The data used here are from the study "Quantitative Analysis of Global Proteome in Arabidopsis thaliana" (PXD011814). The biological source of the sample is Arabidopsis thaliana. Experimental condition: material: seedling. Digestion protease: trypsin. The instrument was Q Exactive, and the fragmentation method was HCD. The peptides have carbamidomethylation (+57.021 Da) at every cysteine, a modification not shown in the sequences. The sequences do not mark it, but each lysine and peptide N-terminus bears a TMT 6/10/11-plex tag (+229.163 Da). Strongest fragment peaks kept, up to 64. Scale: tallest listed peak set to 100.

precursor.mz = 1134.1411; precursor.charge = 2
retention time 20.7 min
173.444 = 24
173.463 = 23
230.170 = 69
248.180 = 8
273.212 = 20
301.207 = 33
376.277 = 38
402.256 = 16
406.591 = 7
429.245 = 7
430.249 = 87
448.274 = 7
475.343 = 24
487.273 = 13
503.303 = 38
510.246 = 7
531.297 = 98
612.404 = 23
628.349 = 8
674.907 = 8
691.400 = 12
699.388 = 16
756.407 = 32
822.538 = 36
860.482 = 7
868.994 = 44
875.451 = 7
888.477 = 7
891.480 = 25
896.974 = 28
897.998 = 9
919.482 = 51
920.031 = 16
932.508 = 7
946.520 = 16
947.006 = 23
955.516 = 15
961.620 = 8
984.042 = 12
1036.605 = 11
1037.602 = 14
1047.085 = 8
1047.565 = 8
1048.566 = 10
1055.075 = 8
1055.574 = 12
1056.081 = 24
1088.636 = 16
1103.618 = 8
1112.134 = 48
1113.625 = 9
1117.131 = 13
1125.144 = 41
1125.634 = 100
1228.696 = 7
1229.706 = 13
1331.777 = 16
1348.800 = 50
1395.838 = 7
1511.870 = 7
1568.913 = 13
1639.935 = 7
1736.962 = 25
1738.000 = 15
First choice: AETPAGYPCIRPIHVK
Match probability: 0.99
Chemical formula: C97[13C]8H169N25[15N]2O26S
Matched intensity: 69%
Bonds covered: 11 of 15
Observed mass: 2266.268 Da
Order taken from the database: P8-R11, P12-I13
Fragment assignments:
prec-NH3 2+: 1125.634
b3: 531.297
b2: 430.249
tag ion: 230.170
b7: 919.482
y9: 1348.800
y13 2+: 868.994
prec-H2O 2+: 1125.144
a3: 503.303
y1: 376.277
y5: 822.538
b1: 301.207
b6: 756.407
b14 2+: 896.974
y13: 1736.962
a7: 891.480
y2: 475.343
y3: 612.404
a1: 273.212
y9-NH3: 1331.777
a2: 402.256
b5: 699.388
y11: 1568.913
y15 2+: 984.042
y9 2+: 674.907
b4: 628.349
y6-NH3: 961.620
y13-NH3 2+: 860.482
y10: 1511.870
y12: 1639.935